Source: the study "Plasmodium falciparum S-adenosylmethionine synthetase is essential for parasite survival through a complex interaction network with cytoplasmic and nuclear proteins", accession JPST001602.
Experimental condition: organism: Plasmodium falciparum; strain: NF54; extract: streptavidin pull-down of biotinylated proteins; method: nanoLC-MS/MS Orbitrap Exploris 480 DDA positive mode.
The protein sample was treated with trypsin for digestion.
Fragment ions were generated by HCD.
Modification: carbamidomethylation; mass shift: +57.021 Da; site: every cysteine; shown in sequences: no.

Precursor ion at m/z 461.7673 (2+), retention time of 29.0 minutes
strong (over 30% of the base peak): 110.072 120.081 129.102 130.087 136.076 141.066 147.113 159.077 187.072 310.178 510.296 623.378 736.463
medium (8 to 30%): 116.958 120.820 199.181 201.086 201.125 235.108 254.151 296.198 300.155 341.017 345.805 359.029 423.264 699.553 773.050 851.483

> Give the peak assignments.
147.11 y1
310.18 y2
423.26 y3
510.30 y4
623.38 y5
736.46 y6
851.48 y7
187.07 b2
300.16 b3
129.10 y1-18
130.09 y1-17
159.08 a2
201.13 internal IS
136.08 immonium Y

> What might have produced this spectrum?
1. ADIISLYK [near certain, 99%]

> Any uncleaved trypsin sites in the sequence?
No missed sites.